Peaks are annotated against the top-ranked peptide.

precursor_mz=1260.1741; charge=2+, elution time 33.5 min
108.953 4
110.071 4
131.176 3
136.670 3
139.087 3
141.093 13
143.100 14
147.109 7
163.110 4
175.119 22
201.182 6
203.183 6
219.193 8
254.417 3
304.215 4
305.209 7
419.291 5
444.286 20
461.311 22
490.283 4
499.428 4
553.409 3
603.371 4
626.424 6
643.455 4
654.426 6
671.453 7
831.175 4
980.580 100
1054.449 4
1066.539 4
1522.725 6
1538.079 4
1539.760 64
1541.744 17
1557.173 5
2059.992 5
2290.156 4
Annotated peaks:
y1 +R	175.12
y9	1066.54
y13	1539.76
b1 +(+304.21)-R	461.31
b3 +PI	671.45
b6 +PPD	980.58
y13-17	1522.73
b3-17	654.43
a3	643.46
Rank 1: (+304.21)-RPIPPDPVYNSC(+57.02)LVSMTIR 0.90
Modifications: an iTRAQ 8-plex tag on the N-terminus and carbamidomethylation on C12
Elemental formula: C104[13C]7H183N30[15N]O31S2
Source protein: Small ribosomal subunit protein uS7 (rpsG, B0JSE2)
Species: Microcystis aeruginosa
Residues whose order the peaks leave open: P2-I3, P4-D6, P7-N10, S11-I18

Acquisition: The biological material was derived from Microcystis aeruginosa. Sample details: strain: FACHB-905; material: cells; medium: BG-11 with varied phosphorus; time: 7 days; mixed conditions: phosphorus 5.4 mg/L (2 replicates), 0.054 mg/L (3 replicates), 0 mg/L (3 replicates); fraction: SCX fraction 10. Enzymatic digestion was performed using trypsin. Acquisition details: instrument Q Exactive HF, fragmentation HCD.